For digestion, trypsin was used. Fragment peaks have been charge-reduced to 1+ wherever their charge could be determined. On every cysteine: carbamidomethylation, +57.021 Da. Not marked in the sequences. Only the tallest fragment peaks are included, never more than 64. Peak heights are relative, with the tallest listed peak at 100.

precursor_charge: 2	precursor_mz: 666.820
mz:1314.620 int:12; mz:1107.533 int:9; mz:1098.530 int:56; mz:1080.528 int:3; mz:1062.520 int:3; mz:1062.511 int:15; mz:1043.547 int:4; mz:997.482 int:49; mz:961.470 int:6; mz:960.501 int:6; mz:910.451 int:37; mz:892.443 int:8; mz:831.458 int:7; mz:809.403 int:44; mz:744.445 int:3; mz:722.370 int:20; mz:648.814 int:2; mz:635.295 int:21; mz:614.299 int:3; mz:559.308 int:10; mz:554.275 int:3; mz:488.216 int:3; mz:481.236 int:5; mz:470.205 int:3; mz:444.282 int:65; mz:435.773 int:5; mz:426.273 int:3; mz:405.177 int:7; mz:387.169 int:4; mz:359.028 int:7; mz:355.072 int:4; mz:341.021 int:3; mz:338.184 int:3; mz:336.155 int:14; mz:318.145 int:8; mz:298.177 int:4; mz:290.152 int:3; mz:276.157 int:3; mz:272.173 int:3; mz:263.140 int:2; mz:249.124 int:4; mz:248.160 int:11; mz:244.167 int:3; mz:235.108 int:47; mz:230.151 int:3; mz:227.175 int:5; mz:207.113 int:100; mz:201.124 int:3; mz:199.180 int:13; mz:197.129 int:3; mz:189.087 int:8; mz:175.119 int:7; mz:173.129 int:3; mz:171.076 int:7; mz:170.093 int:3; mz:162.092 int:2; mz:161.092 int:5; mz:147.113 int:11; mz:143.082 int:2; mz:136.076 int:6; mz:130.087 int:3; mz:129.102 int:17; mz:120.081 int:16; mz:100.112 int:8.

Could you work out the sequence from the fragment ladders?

A neutral mass of 1331.625 Da follows from the precursor at m/z 666.820 with charge 2+.

y ladder from the C-terminus, baseline water + proton = 19.018:
y1 147.113: +128.095 = K
y2 248.160: +101.047 = T
y4 444.282: +196.122 = possibly P + V
y5 559.308: +115.026 = D
y6 722.370: +163.062 = Y
y7 809.403: +87.033 = S
y8 910.451: +101.048 = T
y9 997.482: +87.031 = S
y10 1098.530: +101.048 = T
Gap between the last y ion and the whole peptide (MH+): 234.10 = possibly A + Y, or F + S, or H + P

From a start of one proton (1.007), the b ions read from the N-terminal end:
b2 235.108: +234.101 = possibly A + Y, or F + S, or H + P
b3 336.155: +101.047 = T

What the steps support is {234.101}TSTSYD{196.122}TK; they leave the rest open.

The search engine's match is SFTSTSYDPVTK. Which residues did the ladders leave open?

234.101: SF, 234.100 by calculation
196.122: PV, 196.121 by calculation
The peptide's calculated mass is 1331.625 Da.

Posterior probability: 0.99
Assigned peaks:
ion	m/z
a2	207.113
y4	444.282
y10	1098.530
y9	997.482
b2	235.108
y7	809.403
y8	910.451
y6	722.370
y1-H2O	129.102
imm(F)	120.081
b3	336.155
y1	147.113
y2	248.160
y5	559.308
int. TS	189.087
b3-H2O	318.145
y8-H2O	892.443
int. TS-H2O	171.076
b4-H2O	405.177
imm(Y)	136.076
int. TS-CO	161.092
int. FT	249.124
int. PVT	298.177
y1-NH3	130.087
int. PV	197.129
y2-H2O	230.151
int. VT-CO	173.129
y10-H2O	1080.528
int. VT	201.124
y4-H2O	426.273
y11-H2O²⁺	614.299